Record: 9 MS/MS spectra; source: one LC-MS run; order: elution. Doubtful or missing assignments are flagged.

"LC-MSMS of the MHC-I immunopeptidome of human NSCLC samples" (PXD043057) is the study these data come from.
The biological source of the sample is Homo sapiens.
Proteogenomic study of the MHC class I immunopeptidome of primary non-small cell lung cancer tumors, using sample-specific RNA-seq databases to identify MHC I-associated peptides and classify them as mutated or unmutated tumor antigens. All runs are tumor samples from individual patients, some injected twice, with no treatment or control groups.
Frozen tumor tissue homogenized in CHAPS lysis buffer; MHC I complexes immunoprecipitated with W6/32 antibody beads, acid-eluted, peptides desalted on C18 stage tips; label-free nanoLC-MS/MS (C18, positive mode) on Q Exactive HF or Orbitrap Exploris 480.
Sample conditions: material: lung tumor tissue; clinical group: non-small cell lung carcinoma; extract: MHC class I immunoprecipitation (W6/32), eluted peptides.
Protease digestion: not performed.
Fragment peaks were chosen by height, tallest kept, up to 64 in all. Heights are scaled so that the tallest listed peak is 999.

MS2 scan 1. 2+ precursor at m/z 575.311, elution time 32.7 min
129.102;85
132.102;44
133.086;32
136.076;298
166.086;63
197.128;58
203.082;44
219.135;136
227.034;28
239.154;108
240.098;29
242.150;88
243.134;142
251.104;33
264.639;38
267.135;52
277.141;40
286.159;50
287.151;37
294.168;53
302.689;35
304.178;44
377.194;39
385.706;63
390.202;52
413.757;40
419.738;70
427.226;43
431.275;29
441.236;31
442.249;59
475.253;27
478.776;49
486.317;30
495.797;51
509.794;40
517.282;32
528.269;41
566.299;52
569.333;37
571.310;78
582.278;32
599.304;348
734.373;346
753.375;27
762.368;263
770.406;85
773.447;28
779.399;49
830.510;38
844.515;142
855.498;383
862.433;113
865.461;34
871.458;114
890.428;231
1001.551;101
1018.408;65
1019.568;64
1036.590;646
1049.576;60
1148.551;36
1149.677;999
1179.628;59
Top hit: FRHKSNITF
Estimated probability: 0.90
Peak identities: 166.086 y1+ | 267.135 y2+ | 287.151 b2-NH3+ | 304.178 b2+ | 377.194 b6-NH3++ | 385.706 b6++ | 441.236 b3+ | 442.249 b7++ | 569.333 b4+ | 753.375 b6-NH3+ | 770.406 b6+

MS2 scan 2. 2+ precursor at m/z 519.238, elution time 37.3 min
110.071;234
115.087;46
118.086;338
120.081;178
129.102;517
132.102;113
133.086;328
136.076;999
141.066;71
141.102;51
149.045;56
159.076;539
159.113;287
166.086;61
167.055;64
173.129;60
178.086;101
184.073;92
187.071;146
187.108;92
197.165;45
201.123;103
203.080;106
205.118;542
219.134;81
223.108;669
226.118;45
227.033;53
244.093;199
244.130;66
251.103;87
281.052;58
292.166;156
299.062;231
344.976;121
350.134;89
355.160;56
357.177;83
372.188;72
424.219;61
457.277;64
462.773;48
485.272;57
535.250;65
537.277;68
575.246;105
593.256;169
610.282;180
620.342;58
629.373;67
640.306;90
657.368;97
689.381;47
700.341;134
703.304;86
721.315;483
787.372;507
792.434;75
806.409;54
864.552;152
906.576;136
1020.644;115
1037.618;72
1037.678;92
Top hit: SYSYQSRF
Estimated probability: 0.70
Lower-ranked matches: something else 0.30
Peak identities: 120.081 imm F | 136.076 imm Y | 166.086 y1+ | 223.108 a2+ | 251.103 b2+ | 537.277 y4+ | 700.341 y5+ | 787.372 y6+

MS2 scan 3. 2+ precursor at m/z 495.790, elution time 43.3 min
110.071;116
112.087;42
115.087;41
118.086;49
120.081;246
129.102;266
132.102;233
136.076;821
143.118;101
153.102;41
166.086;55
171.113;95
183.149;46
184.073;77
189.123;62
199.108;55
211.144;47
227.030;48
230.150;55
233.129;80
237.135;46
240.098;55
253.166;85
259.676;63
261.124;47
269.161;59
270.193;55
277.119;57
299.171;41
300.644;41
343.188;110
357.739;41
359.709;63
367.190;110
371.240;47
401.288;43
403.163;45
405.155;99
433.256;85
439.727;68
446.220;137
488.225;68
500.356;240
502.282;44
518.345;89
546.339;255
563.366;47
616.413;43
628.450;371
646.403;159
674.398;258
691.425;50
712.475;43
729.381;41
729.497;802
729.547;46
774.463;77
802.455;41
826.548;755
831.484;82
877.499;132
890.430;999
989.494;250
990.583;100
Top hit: IRYIQQGL
Estimated probability: 0.60
Lower-ranked matches: LRYIQQGI 0.35
These differ only by I and L, which have the same mass.
Peak identities for the leading candidate: 112.087 imm R-NH3 | 132.102 y1+ | 136.076 imm Y | 171.113 y2-H2O+ | 189.123 y2+ | 253.166 b2-NH3+ | 270.193 b2+ | 299.171 y3-H2O+ | 433.256 b3+ | 518.345 a4+ | 546.339 b4+ | 646.403 a5+ | 674.398 b5+ | 774.463 a6+ | 802.455 b6+

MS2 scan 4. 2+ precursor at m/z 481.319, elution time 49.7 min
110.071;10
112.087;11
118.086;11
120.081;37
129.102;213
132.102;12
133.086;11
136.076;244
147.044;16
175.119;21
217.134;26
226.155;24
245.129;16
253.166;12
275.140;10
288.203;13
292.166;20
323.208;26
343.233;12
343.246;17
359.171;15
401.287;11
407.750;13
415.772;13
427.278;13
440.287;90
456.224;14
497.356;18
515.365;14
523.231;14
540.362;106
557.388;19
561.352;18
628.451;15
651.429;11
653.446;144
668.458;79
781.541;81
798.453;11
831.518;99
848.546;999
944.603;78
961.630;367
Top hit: YKIRIRI
Estimated probability: 0.90
Peak identities: 112.087 imm R-NH3 | 132.102 y1+ | 136.076 imm Y | 275.140 b2-NH3+ | 288.203 y2+ | 292.166 b2+ | 401.287 y3+ | 415.772 b6++ | 540.362 y4-NH3+ | 557.388 y4+ | 561.352 b4+ | 653.446 y5-NH3+ | 781.541 y6-NH3+ | 961.630 precursor+

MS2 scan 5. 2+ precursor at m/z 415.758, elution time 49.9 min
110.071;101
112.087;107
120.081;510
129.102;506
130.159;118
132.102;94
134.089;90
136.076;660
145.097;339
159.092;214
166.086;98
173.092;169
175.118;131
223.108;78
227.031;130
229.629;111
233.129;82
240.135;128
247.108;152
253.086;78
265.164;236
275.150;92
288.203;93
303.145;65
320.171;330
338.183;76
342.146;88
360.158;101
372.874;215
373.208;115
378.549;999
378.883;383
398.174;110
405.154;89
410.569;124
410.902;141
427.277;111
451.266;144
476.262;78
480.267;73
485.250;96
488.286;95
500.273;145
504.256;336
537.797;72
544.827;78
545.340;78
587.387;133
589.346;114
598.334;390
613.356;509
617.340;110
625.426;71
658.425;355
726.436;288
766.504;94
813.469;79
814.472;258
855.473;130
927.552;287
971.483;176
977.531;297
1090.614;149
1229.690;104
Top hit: TAASVLRI
Estimated probability: 0.45
Lower-ranked matches: TALKERL 0.05; something else 0.50
The evidence is split between these peptides.
Peak identities for the leading candidate: 112.087 imm R-NH3 | 132.102 y1+ | 145.097 a2+ | 173.092 b2+ | 288.203 y2+ | 587.387 y5+ | 658.425 y6+
Further peaks fit a co-eluting peptide: RYPSLWRRL/3 at m/z 416.24, with 320.171 b2+ | 504.256 b4+ | 617.340 b5+ | 927.552 y7+ | 1090.614 y8+

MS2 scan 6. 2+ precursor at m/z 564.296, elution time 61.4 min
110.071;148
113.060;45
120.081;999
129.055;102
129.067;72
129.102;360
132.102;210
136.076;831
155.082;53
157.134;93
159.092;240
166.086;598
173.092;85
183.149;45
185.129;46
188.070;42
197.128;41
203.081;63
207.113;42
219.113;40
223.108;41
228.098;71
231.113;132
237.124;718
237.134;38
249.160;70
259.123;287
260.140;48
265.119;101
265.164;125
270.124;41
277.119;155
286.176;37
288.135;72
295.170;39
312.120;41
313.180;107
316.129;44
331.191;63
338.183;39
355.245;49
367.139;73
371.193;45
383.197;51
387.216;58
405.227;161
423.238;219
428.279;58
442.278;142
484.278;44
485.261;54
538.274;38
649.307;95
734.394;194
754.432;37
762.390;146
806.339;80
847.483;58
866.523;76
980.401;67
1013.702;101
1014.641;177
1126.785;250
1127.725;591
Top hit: not identified

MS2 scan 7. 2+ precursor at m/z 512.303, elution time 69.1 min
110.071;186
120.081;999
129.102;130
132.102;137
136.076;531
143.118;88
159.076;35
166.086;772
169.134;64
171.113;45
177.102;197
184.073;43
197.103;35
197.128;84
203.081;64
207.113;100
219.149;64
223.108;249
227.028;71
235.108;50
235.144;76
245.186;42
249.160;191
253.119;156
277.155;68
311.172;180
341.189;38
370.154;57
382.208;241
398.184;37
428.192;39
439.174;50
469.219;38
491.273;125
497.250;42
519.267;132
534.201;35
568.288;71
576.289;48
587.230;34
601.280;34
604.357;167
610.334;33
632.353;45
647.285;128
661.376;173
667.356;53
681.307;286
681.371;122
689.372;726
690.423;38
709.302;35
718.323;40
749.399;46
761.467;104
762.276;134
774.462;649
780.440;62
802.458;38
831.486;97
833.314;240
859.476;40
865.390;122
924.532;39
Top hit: VYAVVRGLF
Estimated probability: 0.35
Lower-ranked matches: something else 0.65
Peak identities: 120.081 imm F | 136.076 imm Y | 166.086 y1+ | 235.144 a2+ | 690.423 y6+ | 761.467 y7+ | 924.532 y8+

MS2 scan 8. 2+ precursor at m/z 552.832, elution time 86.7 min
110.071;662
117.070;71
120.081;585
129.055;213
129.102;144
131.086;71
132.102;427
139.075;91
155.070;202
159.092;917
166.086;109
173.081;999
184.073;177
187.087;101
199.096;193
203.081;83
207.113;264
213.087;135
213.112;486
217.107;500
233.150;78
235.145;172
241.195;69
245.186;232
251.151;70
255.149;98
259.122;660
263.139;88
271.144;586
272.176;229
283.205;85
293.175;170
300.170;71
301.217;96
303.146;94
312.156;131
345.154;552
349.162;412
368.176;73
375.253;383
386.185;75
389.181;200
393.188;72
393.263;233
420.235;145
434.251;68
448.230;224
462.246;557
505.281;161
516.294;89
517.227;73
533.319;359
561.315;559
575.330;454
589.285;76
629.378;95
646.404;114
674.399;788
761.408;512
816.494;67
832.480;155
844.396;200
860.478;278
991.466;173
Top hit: RGSFLIWLL
Estimated probability: 0.35
Lower-ranked matches: IYRGALWIL 0.30; VPNHLIWLI 0.20
The evidence is split between these peptides.
Peak identities for the leading candidate: 120.081 imm F | 132.102 y1+ | 159.092 imm W | 245.186 y2+ | 420.235 a4+ | 448.230 b4+ | 533.319 a5+ | 561.315 b5+ | 646.404 a6+ | 674.399 b6+ | 832.480 a7+ | 860.478 b7+

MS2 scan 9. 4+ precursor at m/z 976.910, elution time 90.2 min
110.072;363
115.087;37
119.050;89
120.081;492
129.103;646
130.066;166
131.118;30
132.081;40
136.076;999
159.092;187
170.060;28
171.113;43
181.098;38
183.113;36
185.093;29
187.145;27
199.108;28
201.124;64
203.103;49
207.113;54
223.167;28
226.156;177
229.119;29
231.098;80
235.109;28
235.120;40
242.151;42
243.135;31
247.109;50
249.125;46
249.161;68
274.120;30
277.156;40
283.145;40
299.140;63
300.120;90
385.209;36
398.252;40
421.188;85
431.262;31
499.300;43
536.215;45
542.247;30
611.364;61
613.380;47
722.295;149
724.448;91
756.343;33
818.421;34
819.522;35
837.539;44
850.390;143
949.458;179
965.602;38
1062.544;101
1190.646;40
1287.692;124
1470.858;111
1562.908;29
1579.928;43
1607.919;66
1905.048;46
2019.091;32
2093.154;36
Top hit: no reliable match